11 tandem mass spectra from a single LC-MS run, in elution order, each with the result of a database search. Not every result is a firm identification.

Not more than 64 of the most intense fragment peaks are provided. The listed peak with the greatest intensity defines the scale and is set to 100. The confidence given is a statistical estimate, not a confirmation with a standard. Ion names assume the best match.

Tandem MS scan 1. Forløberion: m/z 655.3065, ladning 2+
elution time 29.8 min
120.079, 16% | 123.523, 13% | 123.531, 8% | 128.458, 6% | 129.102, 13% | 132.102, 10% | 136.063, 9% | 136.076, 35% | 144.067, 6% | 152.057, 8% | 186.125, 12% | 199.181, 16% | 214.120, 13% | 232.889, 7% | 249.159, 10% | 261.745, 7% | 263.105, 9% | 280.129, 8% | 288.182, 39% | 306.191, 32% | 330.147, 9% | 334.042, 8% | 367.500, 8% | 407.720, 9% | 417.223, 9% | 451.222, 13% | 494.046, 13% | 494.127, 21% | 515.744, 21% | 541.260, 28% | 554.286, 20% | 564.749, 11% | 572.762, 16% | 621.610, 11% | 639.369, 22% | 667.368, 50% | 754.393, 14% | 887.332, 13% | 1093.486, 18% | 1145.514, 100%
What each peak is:
- 667.37: b5
- 136.08: Y immonium
- 639.37: a5
- 515.74: b8++
- 554.29: b4
- 120.08: F immonium
- 572.76: b9++
- 754.39: b6
- 451.22: b7++
- 263.11: y2-NH3
- 417.22: b3
- 280.13: y2
Call: YPRHISM(ox)ENF
Confidence in the match: 98%
Not ruled out: none found
Intensity explained: 34%
From protein: Clusterin-associated protein 1 (CLUAP1, Q96AJ1)
Precursor neutral mass: 1308.598 Da

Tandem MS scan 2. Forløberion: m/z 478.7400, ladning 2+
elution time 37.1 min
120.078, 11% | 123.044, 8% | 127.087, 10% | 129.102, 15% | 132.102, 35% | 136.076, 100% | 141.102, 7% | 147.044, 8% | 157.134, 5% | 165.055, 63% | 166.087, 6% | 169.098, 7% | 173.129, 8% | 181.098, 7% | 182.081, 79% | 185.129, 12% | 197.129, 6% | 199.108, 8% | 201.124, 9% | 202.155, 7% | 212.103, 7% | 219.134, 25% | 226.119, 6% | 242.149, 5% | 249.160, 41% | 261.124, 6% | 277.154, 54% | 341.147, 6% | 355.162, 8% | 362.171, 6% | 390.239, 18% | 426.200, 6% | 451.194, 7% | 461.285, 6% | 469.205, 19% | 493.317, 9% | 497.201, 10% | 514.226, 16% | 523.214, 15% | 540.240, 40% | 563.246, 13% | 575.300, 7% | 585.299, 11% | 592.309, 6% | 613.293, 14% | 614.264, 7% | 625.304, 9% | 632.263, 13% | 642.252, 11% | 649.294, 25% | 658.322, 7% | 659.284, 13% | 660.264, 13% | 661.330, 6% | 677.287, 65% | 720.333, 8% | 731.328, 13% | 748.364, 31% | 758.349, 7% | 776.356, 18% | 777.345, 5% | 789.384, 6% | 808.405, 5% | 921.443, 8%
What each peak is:
- 540.24: b5
- 132.10: y1
- 219.13: y2
- 469.21: b4
- 523.21: b5-NH3
- 201.12: y2-H2O
- 720.33: b7-H2O
- 212.10: b2
- 451.19: b4-H2O
- 341.15: b3
Call: NPEQAPTSL
Confidence in the match: 95%
Not ruled out: none found
Intensity explained: 16%
From protein: Caspase-10 (CASP10, Q92851)
Precursor neutral mass: 955.465 Da
Probably mixed in: YPTGSGNVY, charge 2, m/z 479.22; its peaks: y1 182.08, b2 261.12, b3 362.17, b6 563.25, b7 677.29, b8 776.36

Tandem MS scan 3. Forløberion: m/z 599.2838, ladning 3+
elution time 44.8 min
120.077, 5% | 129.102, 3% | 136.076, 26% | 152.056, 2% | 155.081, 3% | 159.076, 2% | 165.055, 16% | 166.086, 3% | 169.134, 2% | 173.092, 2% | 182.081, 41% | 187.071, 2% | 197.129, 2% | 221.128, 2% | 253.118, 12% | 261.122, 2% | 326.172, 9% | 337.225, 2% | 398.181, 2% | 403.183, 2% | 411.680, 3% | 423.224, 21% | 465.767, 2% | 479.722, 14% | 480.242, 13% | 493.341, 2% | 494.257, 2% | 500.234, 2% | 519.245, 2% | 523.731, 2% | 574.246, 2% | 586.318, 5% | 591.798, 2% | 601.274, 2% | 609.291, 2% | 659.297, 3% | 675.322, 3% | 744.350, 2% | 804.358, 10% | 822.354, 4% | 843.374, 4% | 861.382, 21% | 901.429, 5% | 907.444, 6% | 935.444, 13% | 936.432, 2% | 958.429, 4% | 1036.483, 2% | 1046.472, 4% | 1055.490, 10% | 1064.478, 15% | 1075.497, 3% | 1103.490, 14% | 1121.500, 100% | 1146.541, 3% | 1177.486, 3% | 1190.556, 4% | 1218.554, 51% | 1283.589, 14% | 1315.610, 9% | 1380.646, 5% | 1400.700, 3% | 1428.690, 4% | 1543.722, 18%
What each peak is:
- 1121.50: b10
- 1218.55: b11
- 182.08: y1
- 136.08: Y immonium
- 423.22: internal PPLD
- 1543.72: b14
- 1064.48: b9
- 1103.49: b10-H2O
- 935.44: b8
- 253.12: y2
- 1315.61: b12
- 326.17: internal PLD
- 907.44: a8
- 1380.65: y13-H2O
- 1046.47: b9-H2O
- 822.35: b7
- 1190.56: a11
- 1428.69: b13
- 1400.70: a13
- 411.68: b7++
- 155.08: internal GP
- 494.26: internal PPLDA
- 187.07: internal EG
- 261.12: b2
- 159.08: internal EG-CO
- 398.18: b3
- 1036.48: a9
- 173.09: internal AT
Call: YPHATHDLEGPPLDAY
Confidence in the match: 99%
Not ruled out: none found
Intensity explained: 69%
From protein: Poly(rC)-binding protein 1 (PCBP1, Q15365)
Precursor neutral mass: 1794.830 Da

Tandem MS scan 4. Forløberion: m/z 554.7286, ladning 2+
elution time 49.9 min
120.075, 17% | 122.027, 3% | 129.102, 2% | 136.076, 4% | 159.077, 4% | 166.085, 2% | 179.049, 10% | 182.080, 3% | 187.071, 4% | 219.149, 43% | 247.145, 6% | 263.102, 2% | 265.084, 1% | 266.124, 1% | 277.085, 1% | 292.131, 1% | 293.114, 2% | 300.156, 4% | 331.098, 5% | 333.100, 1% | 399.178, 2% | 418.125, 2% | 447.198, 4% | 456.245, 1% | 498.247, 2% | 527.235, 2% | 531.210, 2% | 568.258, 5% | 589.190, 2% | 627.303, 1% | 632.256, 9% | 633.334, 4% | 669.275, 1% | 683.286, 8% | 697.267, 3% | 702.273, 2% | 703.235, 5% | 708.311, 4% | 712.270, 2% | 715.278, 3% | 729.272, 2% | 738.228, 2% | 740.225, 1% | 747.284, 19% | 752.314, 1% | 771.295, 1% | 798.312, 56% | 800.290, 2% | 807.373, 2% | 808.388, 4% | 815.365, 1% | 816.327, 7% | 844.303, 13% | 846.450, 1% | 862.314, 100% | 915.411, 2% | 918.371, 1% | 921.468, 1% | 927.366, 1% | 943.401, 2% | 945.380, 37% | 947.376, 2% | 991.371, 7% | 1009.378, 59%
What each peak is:
- 862.31: y7
- 1009.38: y8
- 219.15: a2
- 747.28: y6
- 844.30: y7-H2O
- 991.37: y8-H2O
- 247.15: b2
- 136.08: Y immonium
- 263.10: internal FD
- 166.09: y1
- 729.27: y6-H2O
Call: VFDSSEDYF
Confidence in the match: 60%
Not ruled out: none found
Precursor neutral mass: 1107.443 Da

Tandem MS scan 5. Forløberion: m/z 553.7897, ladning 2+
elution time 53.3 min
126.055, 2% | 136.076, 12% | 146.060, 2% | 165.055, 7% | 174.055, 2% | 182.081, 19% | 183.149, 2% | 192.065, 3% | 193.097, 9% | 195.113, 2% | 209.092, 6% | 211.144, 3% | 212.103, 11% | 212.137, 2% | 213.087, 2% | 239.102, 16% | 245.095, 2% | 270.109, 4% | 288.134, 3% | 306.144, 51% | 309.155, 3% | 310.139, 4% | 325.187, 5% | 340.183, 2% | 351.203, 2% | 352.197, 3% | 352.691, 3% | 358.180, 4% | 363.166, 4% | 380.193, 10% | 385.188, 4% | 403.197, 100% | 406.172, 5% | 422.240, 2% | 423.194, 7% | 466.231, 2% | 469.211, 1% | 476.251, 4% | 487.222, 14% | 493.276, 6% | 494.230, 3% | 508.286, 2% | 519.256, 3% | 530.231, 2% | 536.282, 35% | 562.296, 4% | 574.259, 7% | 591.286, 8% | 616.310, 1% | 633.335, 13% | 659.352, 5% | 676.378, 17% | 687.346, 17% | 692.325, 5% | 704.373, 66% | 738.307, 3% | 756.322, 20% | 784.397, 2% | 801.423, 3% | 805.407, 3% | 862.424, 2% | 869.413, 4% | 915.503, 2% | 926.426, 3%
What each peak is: none
Call: unassigned
Precursor neutral mass: 1105.565 Da
Several fragments fit a peptide of similar m/z: M(ox)PIEPGDIGY, charge 2, m/z 554.26; its peaks: y1 182.08, y2 239.10, b2 245.10, b3 358.18, b4 487.22, b7 756.32, b8 869.41, b9 926.43

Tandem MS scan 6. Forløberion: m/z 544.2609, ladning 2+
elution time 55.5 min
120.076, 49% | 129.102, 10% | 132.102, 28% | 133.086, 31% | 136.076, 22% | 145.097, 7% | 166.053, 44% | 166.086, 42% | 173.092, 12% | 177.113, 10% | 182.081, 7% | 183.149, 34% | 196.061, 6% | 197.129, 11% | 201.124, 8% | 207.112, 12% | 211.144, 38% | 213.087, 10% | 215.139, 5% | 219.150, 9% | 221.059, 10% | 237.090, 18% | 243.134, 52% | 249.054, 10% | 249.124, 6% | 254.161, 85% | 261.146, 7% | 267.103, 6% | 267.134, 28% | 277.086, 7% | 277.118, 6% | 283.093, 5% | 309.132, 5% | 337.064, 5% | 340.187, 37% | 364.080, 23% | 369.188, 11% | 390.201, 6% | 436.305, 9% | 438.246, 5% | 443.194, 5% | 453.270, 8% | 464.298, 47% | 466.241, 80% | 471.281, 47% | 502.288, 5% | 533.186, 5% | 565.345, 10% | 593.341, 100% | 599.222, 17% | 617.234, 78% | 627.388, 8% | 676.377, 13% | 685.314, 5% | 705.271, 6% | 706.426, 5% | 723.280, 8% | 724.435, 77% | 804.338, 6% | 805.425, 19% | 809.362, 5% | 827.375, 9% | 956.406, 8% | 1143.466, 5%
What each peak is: none
Call: no peptide assigned
Precursor neutral mass: 1086.507 Da

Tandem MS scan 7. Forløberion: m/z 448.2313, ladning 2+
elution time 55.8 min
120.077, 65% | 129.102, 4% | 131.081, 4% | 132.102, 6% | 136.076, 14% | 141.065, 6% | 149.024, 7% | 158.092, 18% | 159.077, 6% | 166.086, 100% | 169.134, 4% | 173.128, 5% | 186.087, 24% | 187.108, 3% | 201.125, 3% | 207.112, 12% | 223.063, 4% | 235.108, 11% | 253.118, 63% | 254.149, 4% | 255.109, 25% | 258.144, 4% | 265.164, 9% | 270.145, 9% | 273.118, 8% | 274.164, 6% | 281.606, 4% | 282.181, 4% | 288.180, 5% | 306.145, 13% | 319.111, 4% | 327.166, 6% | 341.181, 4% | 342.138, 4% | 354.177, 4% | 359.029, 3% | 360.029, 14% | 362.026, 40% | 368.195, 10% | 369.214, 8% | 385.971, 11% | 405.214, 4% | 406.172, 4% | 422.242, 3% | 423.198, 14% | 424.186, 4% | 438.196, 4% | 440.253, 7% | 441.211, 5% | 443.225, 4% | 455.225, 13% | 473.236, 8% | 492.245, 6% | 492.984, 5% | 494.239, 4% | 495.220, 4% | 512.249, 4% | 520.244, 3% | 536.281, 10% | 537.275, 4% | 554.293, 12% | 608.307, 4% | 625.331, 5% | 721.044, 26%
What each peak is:
- 166.09: y1
- 253.12: y2
- 255.11: b3-H2O
- 186.09: b2
- 158.09: a2
- 455.23: b5-H2O
- 306.15: y3-H2O
- 554.29: b6-H2O
- 235.11: y2-H2O
- 368.20: b4-H2O
- 473.24: b5
- 273.12: b3
- 492.25: y5-H2O
- 141.07: internal AS-H2O
- 159.08: internal AS
- 173.13: internal SI-CO
- 625.33: b7-H2O
- 405.21: y4-H2O
- 131.08: internal AS-CO
- 258.14: internal SVA
- 187.11: internal SV
- 201.13: internal SI
Call: NASISVASF
Confidence in the match: 90%
Not ruled out: none found
Intensity explained: 49%
From protein: Max-like protein X (MLX, Q9UH92)
Precursor neutral mass: 894.448 Da

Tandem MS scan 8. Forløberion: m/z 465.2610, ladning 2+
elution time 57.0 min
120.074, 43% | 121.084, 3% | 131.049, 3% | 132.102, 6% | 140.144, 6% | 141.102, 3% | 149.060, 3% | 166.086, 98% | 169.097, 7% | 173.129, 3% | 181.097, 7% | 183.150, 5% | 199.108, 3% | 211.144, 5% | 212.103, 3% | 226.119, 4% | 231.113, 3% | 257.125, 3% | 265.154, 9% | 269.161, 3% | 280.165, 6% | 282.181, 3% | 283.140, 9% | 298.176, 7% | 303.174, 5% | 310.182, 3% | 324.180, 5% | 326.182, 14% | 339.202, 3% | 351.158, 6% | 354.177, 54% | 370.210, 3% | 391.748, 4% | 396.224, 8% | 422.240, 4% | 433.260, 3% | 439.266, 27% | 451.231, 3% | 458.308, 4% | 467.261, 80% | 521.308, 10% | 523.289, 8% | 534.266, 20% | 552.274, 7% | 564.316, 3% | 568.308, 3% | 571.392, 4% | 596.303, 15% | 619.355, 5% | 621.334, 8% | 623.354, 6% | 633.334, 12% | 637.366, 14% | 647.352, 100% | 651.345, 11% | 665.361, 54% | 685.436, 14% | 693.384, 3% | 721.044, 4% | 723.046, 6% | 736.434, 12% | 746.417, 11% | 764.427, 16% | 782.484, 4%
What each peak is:
- 647.35: b8-H2O
- 166.09: y1
- 467.26: b6
- 665.36: b8
- 354.18: internal PAGGA
- 439.27: a6
- 764.43: b9
- 637.37: a8
- 736.43: a9
- 746.42: b9-H2O
- 283.14: internal PAGG
- 265.15: y2
- 396.22: b5
- 181.10: internal PT-H2O
- 169.10: internal PA
- 298.18: internal PTV
- 280.17: internal PTV-H2O
- 183.15: a2
- 211.14: b2
- 226.12: internal PAG
- 199.11: internal PT
- 257.13: internal AGGA
- 141.10: internal PA-CO
- 564.32: b7
- 282.18: b3
- 339.20: b4
- 451.23: internal PAGGAP
Call: LPAGGAPTVF
Confidence in the match: 99%
Not ruled out: none found
Intensity explained: 67%
From protein: Nuclear pore complex protein Nup214 (NUP214, P35658)
Precursor neutral mass: 928.507 Da

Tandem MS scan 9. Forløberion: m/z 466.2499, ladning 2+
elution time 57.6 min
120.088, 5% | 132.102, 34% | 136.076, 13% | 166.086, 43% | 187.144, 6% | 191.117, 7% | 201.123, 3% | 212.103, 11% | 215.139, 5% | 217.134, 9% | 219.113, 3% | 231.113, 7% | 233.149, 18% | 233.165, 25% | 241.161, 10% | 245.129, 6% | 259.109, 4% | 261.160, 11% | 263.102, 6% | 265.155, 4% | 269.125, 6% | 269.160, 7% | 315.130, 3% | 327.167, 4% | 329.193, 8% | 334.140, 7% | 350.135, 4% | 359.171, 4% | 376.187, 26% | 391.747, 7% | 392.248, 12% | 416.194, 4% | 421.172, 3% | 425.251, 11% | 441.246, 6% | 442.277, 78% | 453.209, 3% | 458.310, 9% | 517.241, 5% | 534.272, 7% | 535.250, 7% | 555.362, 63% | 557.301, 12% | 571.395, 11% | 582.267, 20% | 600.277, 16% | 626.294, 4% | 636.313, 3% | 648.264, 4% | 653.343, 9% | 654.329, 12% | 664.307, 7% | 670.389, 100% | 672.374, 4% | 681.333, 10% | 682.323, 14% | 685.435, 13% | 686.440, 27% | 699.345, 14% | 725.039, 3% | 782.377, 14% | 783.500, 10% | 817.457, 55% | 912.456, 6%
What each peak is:
- 132.10: y1
- 582.27: b6-H2O
- 233.15: y2
- 600.28: b6
- 699.35: b7
- 682.32: b7-NH3
- 782.38: b8-H2O
- 681.33: b7-H2O
- 217.13: a2
- 245.13: b2
- 215.14: y2-H2O
- 416.19: b4
- 359.17: b3
Call: FPNGPSVTL
Confidence in the match: 95%
Not ruled out: none found
Intensity explained: 19%
From protein: Adenylate cyclase type 3 (ADCY3, O60266)
Precursor neutral mass: 930.485 Da

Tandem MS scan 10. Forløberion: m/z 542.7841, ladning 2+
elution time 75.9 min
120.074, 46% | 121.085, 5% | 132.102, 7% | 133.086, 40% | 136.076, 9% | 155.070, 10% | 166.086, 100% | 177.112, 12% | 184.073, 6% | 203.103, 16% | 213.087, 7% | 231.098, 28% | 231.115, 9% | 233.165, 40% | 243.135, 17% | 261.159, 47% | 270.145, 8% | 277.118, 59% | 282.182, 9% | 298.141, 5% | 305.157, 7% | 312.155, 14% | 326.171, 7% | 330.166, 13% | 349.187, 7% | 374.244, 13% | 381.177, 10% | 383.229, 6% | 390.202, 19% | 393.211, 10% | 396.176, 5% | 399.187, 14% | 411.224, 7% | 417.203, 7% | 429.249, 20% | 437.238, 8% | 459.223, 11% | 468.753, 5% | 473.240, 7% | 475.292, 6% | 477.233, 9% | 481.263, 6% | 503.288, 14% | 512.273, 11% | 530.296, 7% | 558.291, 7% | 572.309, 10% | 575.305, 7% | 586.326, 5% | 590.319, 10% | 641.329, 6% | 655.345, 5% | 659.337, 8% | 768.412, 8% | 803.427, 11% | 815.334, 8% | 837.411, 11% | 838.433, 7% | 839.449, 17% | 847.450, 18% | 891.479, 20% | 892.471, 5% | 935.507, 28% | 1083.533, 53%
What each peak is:
- 166.09: y1
- 277.12: y2-H2O
- 261.16: b2
- 233.17: a2
- 390.20: internal FLE
- 312.16: internal LES-H2O
- 503.29: b4
- 374.24: b3
- 330.17: internal LES
- 590.32: b5
- 572.31: b5-H2O
- 477.23: y4-H2O
- 475.29: a4
- 396.18: y3
Call: LFLESVTEF
Confidence in the match: 90%
Not ruled out: none found
Intensity explained: 37%
From protein: Nuclear pore complex protein Nup107 (NUP107, P57740)
Precursor neutral mass: 1083.554 Da

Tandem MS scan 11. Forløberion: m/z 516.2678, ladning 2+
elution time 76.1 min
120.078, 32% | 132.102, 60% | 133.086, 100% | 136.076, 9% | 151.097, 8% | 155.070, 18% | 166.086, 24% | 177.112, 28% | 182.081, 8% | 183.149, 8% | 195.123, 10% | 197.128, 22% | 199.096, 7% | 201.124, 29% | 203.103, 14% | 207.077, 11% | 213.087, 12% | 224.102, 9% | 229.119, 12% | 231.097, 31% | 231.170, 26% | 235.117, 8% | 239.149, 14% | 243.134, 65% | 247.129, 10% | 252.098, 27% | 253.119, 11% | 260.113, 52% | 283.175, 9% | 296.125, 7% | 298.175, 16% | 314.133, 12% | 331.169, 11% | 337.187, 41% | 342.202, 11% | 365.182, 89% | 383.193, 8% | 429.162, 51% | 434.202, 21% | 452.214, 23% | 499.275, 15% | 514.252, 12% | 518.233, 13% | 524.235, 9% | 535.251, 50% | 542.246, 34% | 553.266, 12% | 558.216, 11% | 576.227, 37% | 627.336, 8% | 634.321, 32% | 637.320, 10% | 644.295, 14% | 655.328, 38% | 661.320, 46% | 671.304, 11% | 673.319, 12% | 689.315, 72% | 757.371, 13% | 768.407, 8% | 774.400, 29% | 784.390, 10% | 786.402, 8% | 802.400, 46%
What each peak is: none
Call: not identified
Precursor neutral mass: 1030.521 Da

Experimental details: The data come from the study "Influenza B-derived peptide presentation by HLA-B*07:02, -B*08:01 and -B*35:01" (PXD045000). Source species: Homo sapiens. Cryomilled cell lysis, HLA-I immunoaffinity purification with W6/32, acid elution, RP-HPLC fractionation pooled into 9 pools, iRT peptides spiked; DDA LC-MS/MS on Q Exactive Plus. Conditions of this sample: strain: C1R.B*35:01; material: B-lymphoblastoid cells; genotype: transfected with HLA-B*35:01; treatment: uninfected; extract: HLA class I peptides immunopurified with W6/32 antibody; fraction: pool 9. Enzyme: none (no digestion step).